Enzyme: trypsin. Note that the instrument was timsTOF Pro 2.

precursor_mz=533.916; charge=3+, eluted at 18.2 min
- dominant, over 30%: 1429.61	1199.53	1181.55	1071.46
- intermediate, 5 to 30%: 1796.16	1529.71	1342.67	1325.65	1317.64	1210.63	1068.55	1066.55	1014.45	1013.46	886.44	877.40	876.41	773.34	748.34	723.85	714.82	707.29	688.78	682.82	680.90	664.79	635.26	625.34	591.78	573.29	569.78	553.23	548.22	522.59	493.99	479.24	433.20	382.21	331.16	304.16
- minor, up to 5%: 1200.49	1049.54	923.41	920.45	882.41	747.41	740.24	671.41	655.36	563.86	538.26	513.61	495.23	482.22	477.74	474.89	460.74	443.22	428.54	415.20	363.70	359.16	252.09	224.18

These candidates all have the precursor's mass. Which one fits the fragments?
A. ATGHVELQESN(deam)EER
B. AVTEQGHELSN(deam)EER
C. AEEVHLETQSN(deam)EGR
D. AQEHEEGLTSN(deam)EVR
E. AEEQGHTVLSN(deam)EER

B, i.e. AVTEQGHELSN(deam)EER.

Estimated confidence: very strong, 99%
Peak identities: 304.16 is y2 | 359.16 is internal-TEQ | 415.20 is y3-H2O | 433.20 is y3 | 548.22 is y4 | 635.26 is y5 | 664.79 is y11^2 | 748.34 is y6 | 877.40 is y7 | 1014.45 is y8 | 1071.46 is y9 | 1199.53 is y10 | 1429.61 is y12